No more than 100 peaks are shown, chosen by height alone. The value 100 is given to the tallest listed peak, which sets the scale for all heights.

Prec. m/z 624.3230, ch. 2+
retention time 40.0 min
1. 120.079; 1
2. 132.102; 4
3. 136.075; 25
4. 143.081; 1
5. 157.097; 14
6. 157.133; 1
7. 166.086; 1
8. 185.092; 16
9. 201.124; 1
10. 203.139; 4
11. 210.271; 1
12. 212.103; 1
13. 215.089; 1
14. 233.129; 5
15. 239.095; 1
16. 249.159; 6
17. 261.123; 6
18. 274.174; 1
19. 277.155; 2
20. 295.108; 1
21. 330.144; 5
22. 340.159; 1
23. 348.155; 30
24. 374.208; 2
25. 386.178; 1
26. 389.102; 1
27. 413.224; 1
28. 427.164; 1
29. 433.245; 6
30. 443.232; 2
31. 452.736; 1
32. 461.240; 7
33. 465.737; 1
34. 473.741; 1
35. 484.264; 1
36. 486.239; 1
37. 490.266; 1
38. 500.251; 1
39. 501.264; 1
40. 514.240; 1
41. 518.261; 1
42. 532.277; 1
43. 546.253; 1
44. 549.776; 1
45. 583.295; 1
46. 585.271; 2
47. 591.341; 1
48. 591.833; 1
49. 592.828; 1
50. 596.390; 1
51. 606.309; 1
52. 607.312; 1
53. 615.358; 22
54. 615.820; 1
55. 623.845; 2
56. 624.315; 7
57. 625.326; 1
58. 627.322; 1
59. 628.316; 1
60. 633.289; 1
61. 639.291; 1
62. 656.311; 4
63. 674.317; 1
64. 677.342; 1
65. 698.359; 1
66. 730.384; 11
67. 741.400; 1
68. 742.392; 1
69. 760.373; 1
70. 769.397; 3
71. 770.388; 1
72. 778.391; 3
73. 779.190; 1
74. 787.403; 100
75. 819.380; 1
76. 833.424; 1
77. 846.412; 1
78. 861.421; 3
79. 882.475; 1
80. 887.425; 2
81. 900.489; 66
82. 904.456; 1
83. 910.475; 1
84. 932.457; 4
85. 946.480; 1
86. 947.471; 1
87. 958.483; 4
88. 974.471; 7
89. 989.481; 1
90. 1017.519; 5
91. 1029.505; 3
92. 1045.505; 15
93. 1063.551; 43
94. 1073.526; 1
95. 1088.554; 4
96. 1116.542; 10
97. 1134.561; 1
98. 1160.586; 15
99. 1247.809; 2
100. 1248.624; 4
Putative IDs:
- SPYLGDGRGAAAL - 99%
Modified residues: none; Theoretical neutral mass: 1246.6306 Da; Matched intensity: 82%; Cleavages seen: 9 of 12; Protein match: Maestro heat-like repeat-containing protein family member 1 (MROH1, Q8NDA8); Position in protein: 549-561
Peak identities: 132.102 -> y1; 136.075 -> Imm-Y; 143.081 -> internal AA; 157.097 -> a2; 185.092 -> b2; 203.139 -> y2; 233.129 -> internal PY-CO; 249.159 -> internal YL-CO; 261.123 -> internal PY; 274.174 -> y3; 277.155 -> internal YL; 330.144 -> b3-H2O; 348.155 -> b3; 374.208 -> internal PYL; 386.178 -> internal GDGR; 433.245 -> a4; 443.232 -> b4-H2O; 461.240 -> b4; 490.266 -> a5; 500.251 -> b5-H2O; 518.261 -> b5; 532.277 -> y11++; 546.253 -> internal PYLGD; 615.358 -> y7; 633.289 -> b6; 730.384 -> y8; 769.397 -> y9-H2O; 787.403 -> y9; 846.412 -> b8; 882.475 -> y10-H2O; 900.489 -> y10; 974.471 -> b10; 1045.505 -> b11; 1063.551 -> y11; 1088.554 -> a12; 1116.542 -> b12

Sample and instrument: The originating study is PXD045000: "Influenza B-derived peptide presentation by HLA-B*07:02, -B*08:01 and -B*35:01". The sample was prepared from Homo sapiens. Conditions of this sample: strain: C1R.B*07:02; material: B-lymphoblastoid cells; genotype: transfected with HLA-B*07:02; treatment: uninfected; extract: HLA class I peptides immunopurified with W6/32 antibody; fraction: pool 5. Sample preparation did not include digestion with a protease. MS used: Q Exactive.